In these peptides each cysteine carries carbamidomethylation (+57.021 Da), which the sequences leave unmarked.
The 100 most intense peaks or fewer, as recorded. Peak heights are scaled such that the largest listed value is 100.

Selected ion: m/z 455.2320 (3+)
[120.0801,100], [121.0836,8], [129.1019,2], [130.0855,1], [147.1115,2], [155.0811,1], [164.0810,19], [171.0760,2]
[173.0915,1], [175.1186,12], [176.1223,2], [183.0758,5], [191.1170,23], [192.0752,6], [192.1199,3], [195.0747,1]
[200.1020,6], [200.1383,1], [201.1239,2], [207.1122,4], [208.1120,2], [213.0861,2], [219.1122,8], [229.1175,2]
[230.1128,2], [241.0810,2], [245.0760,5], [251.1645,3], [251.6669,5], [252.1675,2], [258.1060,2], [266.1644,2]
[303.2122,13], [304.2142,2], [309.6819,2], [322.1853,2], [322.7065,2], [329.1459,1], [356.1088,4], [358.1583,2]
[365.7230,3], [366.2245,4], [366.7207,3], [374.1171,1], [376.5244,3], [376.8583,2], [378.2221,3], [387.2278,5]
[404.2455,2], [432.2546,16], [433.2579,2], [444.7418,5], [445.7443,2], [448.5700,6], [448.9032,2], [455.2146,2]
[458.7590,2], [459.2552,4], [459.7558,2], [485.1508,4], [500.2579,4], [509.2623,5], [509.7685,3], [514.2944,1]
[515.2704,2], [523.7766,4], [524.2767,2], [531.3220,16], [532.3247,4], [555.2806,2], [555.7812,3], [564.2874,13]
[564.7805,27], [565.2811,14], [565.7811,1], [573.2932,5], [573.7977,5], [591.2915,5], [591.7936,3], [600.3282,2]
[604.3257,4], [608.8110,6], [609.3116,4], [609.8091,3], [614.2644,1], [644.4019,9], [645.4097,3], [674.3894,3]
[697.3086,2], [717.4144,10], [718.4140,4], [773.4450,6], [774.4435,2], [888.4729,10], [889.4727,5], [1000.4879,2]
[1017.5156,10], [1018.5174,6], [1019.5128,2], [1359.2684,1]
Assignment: FAQEDELVEKR, almost certain, 99%
Modifications: none; Molecular formula: C59H94N16O21; Calculated mass: 1362.6779 Da; Mass error: -2.8 ppm; Cleavages seen: 10 of 10; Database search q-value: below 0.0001; Species: Caenorhabditis elegans
Fragment assignments: imm(F) (120.0801), imm(F) isotope (121.0836), y1 (175.1186), y1 isotope (176.1223), a2 (191.1170), a2 isotope (192.1199), int AQ (200.1020), int VE-CO (201.1239), b2 (219.1122), int VE (229.1175), int QE-CO (230.1128), int ED (245.0760), int QE (258.1060), y4²⁺ (266.1644), y2 (303.2122), y2 isotope (304.2142), y5²⁺ (322.7065), int AQE (329.1459), int EDE-H2O (356.1088), int DEL (358.1583), int EDE (374.1171), y6-H2O²⁺ (378.2221), y6²⁺ (387.2278), y3 (432.2546), y3 isotope (433.2579), y7²⁺ (444.7418), y8-H2O²⁺ (500.2579), y8²⁺ (509.2623), y8²⁺ isotope (509.7685), y4-NH3 (514.2944), y4 (531.3220), y4 isotope (532.3247), y9-H2O²⁺ (564.2874), y9-NH3²⁺ (564.7805), y9-NH3²⁺ isotope (565.2811), y9-NH3²⁺ 2nd isotope (565.7811), y9²⁺ (573.2932), y9²⁺ isotope (573.7977), y10²⁺ (608.8110), y10²⁺ isotope (609.3116), y10²⁺ 2nd isotope (609.8091), y5 (644.4019), y5 isotope (645.4097), y6 (773.4450), y6 isotope (774.4435), y7 (888.4729), y7 isotope (889.4727), y8-NH3 (1000.4879), y8 (1017.5156), y8 isotope (1018.5174), y8 2nd isotope (1019.5128)

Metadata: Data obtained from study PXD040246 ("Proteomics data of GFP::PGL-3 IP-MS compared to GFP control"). The sample material stems from Caenorhabditis elegans. Sample conditions: material: embryos; treatment: heat stress (26 °C); extract: GFP-Trap immunoprecipitation. enzyme=trypsin. Acquired on Orbitrap Exploris 480 with HCD.